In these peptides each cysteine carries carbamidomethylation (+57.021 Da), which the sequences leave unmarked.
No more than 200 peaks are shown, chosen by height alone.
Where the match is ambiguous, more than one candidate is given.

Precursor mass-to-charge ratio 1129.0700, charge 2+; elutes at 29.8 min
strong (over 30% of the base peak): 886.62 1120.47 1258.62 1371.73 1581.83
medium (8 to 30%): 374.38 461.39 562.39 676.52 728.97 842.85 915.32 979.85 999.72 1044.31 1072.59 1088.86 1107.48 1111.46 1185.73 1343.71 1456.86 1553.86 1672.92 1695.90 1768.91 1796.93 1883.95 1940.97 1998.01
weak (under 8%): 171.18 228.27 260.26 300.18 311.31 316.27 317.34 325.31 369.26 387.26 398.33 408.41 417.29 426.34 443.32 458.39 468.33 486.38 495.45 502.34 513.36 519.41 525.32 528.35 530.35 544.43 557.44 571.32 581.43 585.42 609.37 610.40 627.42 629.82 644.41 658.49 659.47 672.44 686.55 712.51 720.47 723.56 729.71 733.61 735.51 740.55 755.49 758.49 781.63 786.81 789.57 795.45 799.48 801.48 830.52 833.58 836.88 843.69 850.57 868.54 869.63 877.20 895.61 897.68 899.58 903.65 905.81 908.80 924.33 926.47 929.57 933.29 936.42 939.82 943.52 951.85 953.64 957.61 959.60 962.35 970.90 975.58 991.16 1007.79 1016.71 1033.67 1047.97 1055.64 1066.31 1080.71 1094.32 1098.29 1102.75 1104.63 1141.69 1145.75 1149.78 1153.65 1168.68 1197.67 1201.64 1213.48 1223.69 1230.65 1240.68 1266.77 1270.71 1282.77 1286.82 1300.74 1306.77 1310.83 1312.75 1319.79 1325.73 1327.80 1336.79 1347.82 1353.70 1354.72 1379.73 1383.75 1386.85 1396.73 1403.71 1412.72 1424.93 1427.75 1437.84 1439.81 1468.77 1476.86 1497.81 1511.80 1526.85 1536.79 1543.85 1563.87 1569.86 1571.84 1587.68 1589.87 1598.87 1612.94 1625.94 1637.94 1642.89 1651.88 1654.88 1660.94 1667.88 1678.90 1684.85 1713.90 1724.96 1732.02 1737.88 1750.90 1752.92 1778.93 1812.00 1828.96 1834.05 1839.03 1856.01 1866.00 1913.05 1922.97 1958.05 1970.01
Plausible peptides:
* AVEEGVTDRDGELPINTSGGLK, 0.99
Modified residues: none | Calculated mass: 2256.1234 Da | Cleavages seen: 18 of 21 | Observed mass: 2256.125 Da | Order not fixed by the main ion series: A1-V2, G11-E12, L21-K22
Fragment assignments: b2 (171.18), y2 (260.26), y3 (317.34), y4 (374.38), y5 (461.39), b5 (486.38), a6 (557.44), y6 (562.39), b6 (585.42), y7-NH3 (659.47), y7 (676.52), y14++ (728.97), y8 (789.57), b8 (801.48), y9-H2O (868.54), y9 (886.62), y18++ (915.32), b9 (957.61), y19++ (979.85), y10 (999.72), y20++ (1044.31), b10-NH3 (1055.64), b10 (1072.59), b11-H2O (1111.46), prec-H2O++ (1120.47), y12-NH3 (1168.68), y12 (1185.73), a12 (1230.65), b12-H2O (1240.68), b12 (1258.62), y13-H2O (1282.77), y13 (1300.74), a13 (1343.71), b13-H2O (1353.70), b13 (1371.73), y14-NH3 (1439.81), y14 (1456.86), b14 (1468.77), y15-H2O or a15 (1553.86), b15-H2O (1563.87), y15 (1571.84), b15 (1581.83), y16-H2O (1654.88), a16 (1667.88), y16 (1672.92), b16 (1695.90), a17 (1768.91), b17-H2O (1778.93), b17 (1796.93), y18-NH3 (1812.00), y18 (1828.96), a18 (1856.01), b18-H2O (1866.00), b18 (1883.95), b19 (1940.97), y19 (1958.05), b20 (1998.01)

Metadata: Sample conditions: run type: fraction series; organism: Candidatus Nanohaloarchaeum antarcticus with Halorubrum lacusprofundi (enrichment co-culture); material: cells (whole cell protein extract); extract: SDS-PAGE gel slice, in-gel trypsin digest; fraction: gel slice 52-95 kDa. The digesting enzyme was trypsin. The instrument used was Orbitrap Fusion Lumos. Expect fragment mass errors of up to 0.5 m/z.